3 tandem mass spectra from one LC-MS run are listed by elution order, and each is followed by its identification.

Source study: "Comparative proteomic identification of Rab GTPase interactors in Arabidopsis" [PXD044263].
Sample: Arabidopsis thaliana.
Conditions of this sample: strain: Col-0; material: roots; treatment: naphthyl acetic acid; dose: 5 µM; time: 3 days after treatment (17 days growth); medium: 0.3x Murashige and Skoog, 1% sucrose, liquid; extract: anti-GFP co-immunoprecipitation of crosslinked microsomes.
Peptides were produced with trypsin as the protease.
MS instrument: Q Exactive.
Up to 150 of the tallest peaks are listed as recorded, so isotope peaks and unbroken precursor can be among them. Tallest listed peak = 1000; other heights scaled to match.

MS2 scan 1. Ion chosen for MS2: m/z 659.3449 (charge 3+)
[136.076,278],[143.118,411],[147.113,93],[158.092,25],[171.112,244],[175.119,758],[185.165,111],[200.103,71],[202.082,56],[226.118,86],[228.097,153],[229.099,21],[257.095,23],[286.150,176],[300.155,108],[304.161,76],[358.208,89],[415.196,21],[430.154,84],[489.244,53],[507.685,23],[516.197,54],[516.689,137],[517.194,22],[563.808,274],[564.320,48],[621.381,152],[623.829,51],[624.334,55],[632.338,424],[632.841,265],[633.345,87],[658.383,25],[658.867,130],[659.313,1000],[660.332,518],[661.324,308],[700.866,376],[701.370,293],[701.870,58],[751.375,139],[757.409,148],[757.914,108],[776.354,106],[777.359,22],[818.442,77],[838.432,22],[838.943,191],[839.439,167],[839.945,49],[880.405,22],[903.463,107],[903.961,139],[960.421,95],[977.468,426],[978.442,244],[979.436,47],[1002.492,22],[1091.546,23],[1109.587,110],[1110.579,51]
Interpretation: GLEYLHHGYERPVIHR (prob. 0.99)
Mass error: -2.4 ppm
Peaks accounted for:
* 136.076 = imm(Y)
* 143.118 = a2
* 158.092 = y1-NH3
* 171.112 = b2
* 175.119 = y1
* 286.150 = internal ER
* 300.155 = b3
* 563.808 = y9^2+
* 621.381 = y5
* 623.829 = y10-NH3^2+
* 624.334 = y10-NH3^2+ M+1
* 632.338 = y10^2+
* 632.841 = y10^2+ M+1
* 633.345 = y10^2+ M+2
* 700.866 = y11^2+
* 701.370 = y11^2+ M+1
* 701.870 = y11^2+ M+2
* 757.409 = y12^2+
* 757.914 = y12^2+ M+1
* 838.943 = y13^2+
* 839.439 = y13^2+ M+1
* 839.945 = y13^2+ M+2
* 903.463 = y14^2+
* 903.961 = y14^2+ M+1
* 1109.587 = y9-NH3

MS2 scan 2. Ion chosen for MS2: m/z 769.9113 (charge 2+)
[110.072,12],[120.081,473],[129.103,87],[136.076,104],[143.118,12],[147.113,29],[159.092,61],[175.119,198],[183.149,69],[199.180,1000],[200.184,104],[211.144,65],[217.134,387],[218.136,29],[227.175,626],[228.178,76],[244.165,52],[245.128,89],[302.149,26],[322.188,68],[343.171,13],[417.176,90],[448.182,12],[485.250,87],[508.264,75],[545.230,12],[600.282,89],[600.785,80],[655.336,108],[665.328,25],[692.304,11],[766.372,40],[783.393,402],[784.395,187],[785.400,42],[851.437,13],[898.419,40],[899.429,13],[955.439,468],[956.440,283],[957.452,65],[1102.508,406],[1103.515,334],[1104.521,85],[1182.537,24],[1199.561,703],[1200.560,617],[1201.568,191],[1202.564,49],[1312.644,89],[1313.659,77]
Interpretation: LILPFGDQFWFR (prob. 0.99)
Mass error: -0.1 ppm
Peaks accounted for:
* 120.081 = imm(F)
* 159.092 = imm(W)
* 175.119 = y1
* 183.149 = internal LP-CO
* 199.180 = a2
* 200.184 = a2 M+1
* 211.144 = internal LP
* 217.134 = internal PF-CO
* 218.136 = internal PF-CO M+1
* 227.175 = b2
* 228.178 = b2 M+1
* 245.128 = internal PF
* 302.149 = internal PFG
* 322.188 = y2
* 417.176 = internal PFGD
* 448.182 = internal FGDQ
* 508.264 = y3
* 545.230 = internal PFGDQ
* 600.282 = y9^2+
* 600.785 = y9^2+ M+1
* 655.336 = y4
* 692.304 = internal PFGDQF
* 766.372 = y5-NH3
* 783.393 = y5
* 784.395 = y5 M+1
* 785.400 = y5 M+2
* 898.419 = y6
* 899.429 = y6 M+1
* 955.439 = y7
* 956.440 = y7 M+1
* 957.452 = y7 M+2
* 1102.508 = y8
* 1103.515 = y8 M+1
* 1104.521 = y8 M+2
* 1182.537 = y9-NH3
* 1199.561 = y9
* 1200.560 = y9 M+1
* 1201.568 = y9 M+2
* 1202.564 = y9 M+3
* 1312.644 = y10

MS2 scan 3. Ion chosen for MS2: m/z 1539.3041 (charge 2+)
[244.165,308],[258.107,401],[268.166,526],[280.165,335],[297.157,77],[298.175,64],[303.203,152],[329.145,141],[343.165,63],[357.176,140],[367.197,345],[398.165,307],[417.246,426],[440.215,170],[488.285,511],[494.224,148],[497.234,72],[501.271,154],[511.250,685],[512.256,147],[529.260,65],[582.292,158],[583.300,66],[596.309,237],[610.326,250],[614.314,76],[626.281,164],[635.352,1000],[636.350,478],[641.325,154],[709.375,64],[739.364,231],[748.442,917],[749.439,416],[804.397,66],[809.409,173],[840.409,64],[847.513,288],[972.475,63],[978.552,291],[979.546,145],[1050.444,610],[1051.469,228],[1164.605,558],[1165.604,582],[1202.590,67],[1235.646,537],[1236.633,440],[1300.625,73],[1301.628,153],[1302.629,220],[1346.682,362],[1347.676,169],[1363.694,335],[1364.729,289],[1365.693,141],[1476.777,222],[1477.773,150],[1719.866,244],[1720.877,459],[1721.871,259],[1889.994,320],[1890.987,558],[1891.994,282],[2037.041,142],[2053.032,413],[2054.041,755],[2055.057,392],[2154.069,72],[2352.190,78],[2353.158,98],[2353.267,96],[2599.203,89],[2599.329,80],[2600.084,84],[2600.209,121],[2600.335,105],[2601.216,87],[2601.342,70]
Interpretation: VVSVGDGIAQVYGLNEIQAGEMVLFANGVK (prob. 0.99)
Mass error: +1.1 ppm
Peaks accounted for:
* 258.107 = internal AGE
* 268.166 = b3-H2O
* 303.203 = y3
* 329.145 = internal VGDG
* 357.176 = internal LNE
* 417.246 = y4
* 488.285 = y5
* 596.309 = b7-H2O
* 614.314 = b7
* 635.352 = y6
* 636.350 = y6 M+1
* 709.375 = b8-H2O
* 748.442 = y7
* 749.439 = y7 M+1
* 847.513 = y8
* 978.552 = y9
* 979.546 = y9 M+1
* 1164.605 = y11
* 1165.604 = y11 M+1
* 1235.646 = y12
* 1346.682 = y13-NH3
* 1347.676 = y13-NH3 M+1
* 1363.694 = y13
* 1476.777 = y14
* 1477.773 = y14 M+1
* 1719.866 = y16
* 1720.877 = y16 M+1
* 1721.871 = y16 M+2
* 1889.994 = y18
* 1890.987 = y18 M+1
* 1891.994 = y18 M+2
* 2053.032 = y19
* 2054.041 = y19 M+1
* 2055.057 = y19 M+2